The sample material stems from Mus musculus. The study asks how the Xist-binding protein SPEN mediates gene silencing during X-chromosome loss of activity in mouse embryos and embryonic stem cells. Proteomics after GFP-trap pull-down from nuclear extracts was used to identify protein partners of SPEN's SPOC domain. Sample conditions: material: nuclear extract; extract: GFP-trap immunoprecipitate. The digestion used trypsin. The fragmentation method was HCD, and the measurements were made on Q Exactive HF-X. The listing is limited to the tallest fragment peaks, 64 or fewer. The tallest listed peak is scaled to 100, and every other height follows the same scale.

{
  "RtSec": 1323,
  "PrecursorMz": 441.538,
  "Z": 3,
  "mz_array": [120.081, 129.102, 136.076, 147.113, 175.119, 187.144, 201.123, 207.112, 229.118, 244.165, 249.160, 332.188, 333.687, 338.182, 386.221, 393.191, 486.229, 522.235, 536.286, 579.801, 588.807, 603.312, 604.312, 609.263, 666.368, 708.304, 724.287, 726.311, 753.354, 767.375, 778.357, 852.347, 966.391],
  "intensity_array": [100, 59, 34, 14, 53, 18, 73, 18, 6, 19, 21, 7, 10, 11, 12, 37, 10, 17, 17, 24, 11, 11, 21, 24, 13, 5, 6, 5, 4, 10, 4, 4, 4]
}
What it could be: {"DLKNQDSESMR": 0.99}
Bonds covered: 8 of 10
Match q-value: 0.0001
Taxon: Mus musculus
Annotated peaks: 201.123 a(2) | 175.119 y(1) | 393.191 y(3) | 609.263 y(5) | 522.235 y(4) | 486.229 internal KNQD | 724.287 y(6) | 229.118 b(2) | 966.391 y(8) | 852.347 y(7)